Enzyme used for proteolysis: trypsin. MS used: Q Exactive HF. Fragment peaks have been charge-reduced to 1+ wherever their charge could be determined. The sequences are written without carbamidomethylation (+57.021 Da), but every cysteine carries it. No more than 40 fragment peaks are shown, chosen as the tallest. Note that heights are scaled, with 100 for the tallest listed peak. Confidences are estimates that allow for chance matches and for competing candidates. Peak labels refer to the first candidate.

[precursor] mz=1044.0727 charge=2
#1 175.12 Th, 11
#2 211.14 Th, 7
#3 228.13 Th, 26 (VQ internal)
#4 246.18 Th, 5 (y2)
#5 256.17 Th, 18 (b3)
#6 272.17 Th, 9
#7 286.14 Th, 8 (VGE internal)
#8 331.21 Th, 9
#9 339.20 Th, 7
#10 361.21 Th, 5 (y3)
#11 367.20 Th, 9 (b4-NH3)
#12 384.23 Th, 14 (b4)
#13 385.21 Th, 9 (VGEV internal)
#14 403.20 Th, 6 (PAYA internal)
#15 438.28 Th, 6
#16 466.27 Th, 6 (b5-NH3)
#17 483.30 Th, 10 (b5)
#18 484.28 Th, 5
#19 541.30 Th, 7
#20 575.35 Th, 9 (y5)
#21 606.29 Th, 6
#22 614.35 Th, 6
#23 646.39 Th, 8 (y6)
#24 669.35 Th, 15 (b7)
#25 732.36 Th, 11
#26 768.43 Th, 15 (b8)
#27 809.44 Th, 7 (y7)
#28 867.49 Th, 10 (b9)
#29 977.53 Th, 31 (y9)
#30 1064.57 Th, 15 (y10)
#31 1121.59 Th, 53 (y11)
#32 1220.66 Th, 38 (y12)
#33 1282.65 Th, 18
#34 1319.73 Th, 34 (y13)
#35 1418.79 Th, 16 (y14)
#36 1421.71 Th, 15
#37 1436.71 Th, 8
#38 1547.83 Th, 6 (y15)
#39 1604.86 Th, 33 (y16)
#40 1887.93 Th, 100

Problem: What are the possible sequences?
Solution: GVVQVGEVVVGSPAYATIDVK, secure, 99%